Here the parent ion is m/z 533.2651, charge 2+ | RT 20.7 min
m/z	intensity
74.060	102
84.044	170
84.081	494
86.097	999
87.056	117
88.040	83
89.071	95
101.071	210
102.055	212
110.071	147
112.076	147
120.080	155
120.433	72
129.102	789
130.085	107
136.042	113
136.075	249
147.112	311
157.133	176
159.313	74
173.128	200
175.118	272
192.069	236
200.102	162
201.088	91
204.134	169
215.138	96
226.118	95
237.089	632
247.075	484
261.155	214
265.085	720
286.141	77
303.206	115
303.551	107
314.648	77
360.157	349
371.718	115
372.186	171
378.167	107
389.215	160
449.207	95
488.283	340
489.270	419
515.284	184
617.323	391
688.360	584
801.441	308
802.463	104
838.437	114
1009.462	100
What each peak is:
- y1 +K, 147.112
- y2 +N, 261.155
- y3 +Q, 389.215
- y4 +V, 488.283
- y5 +E, 617.323
- y6 +A, 688.360
- y7 +L, 801.441
- b2 +M(diox)T, 265.085
- b3 +L, 378.167
- b4 +A, 449.207
- y1-18, 129.102
- y1-17, 130.085
- y3-17, 372.186
- b2-18, 247.075
- b3-18, 360.157
- a1, 136.042
- a2, 237.089
- internal-AE, 201.088
- internal-TL, 215.138
- Imm-T, 74.060
- Imm-E-18, 84.044
- Imm-K-17, 84.081
- Imm-L/I, 86.097
- Imm-N, 87.056
- Imm-Q, 101.071
- Imm-E, 102.055
Interpretation: M(diox)TLAEVQNK
Confidence: 90%
Modified residues: dioxidation on M1; Molecular formula: C43H76N12O17S; Monoisotopic mass: 1064.5172 Da; Share of listed intensity explained: 69%; Bond coverage: 7 of 8; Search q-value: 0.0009; Protein match: Neprilysin (MME, E1BPL8); Protein's organism: Bos taurus; Precursor neutral mass: 1064.516 Da

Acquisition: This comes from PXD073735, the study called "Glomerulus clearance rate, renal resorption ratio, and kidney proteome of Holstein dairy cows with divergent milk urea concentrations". Origin (species): Bos taurus. Conditions of this sample: strain: German Holstein; material: kidney cortex and medulla; medium: total mixed ration, 15% crude protein. Peptides were generated by digestion with trypsin. Run on Q Exactive HF.